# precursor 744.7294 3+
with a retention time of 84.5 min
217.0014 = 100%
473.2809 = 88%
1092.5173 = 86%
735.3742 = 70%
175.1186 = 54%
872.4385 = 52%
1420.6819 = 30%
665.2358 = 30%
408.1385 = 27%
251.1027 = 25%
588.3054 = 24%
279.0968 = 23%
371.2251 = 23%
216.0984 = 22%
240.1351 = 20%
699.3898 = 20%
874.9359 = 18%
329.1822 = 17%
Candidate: KELISQLTNLGYHFDGLQR
Conf.: 0.99
Not ruled out: none in contention
Modifications: none
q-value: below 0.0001
From protein: Aminoacyltransferase FemA (IGS65_004445, A0AAX1K4X7)
Taxon: Streptococcus mutans
Measured neutral mass: 2231.166 Da
Order not fixed by the main ion series: K1-L3, S5-Q6, T8-L10, G11-Y12, G16-Q18
Fragment annotation:
175.1186	y1
216.0984	internal SQ
240.1351	b2-H2O
329.1822	internal ISQ
371.2251	b3
473.2809	y4
588.3054	y5
699.3898	b6
735.3742	y6
872.4385	y7
874.9359	y15++
1092.5173	y9
1420.6819	y12

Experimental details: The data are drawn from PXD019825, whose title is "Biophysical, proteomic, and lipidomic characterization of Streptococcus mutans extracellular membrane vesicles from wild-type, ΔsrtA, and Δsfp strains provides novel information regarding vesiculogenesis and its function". The biological material was derived from Streptococcus mutans serotype C. Recorded for this sample: material: cytoplasmic membrane; medium: Terleckyj defined medium; genotype: sfp deletion. Proteolysis: trypsin. The measurements were made on Q Exactive HF.